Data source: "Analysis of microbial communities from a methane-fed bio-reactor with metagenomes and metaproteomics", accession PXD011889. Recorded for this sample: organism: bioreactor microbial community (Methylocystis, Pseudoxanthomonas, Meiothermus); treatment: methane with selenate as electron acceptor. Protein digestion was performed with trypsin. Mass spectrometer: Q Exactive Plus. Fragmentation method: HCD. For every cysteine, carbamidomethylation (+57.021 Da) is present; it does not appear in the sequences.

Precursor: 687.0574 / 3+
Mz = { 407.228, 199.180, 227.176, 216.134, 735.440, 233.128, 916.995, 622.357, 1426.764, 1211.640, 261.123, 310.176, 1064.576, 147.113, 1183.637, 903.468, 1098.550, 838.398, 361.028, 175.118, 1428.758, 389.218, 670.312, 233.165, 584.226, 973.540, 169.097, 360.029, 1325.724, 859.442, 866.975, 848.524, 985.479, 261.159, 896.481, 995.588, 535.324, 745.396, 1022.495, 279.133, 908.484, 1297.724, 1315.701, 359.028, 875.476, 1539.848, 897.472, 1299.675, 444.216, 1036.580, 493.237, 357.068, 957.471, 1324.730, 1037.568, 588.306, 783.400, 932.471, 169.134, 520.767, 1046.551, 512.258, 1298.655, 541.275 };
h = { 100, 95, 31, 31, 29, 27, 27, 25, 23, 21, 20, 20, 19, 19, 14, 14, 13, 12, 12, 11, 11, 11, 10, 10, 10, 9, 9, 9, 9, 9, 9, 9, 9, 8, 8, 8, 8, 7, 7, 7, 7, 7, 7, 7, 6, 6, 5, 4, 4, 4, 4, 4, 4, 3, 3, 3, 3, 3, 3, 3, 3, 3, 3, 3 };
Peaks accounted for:
- 147.113: y1 +K
- 310.176: y2 +Y
- 407.228: y3 +P
- 535.324: y4 +K
- 622.357: y5 +S
- 735.440: y6 +I
- 848.524: y7 +L
- 995.588: y8 +F
- 916.995: y16²⁺
- 973.540: y17²⁺ +L
- 227.176: b2 +LL
- 896.481: b8
- 1064.576: b10 +PA
- 1211.640: b11 +F
- 1324.730: b12 +L
- 389.218: y3-H2O
- 908.484: y16-NH3²⁺
- 199.180: a2
- 1036.580: a10
- 169.097: internal PA
- 216.134: internal SK
- 233.128: internal PY-CO
- 233.165: internal FL-CO
- 261.123: internal PY
- 261.159: internal FL
- 444.216: internal TGER
Candidates:
1. LLTGERPEPAFLISKPYK (prob. 99%)
Modifications: none | Monoisotopic mass: 2058.1514 Da | Bond coverage: 11 of 17 | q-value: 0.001 | Residues whose order the peaks leave open: T3-E8, P9-A10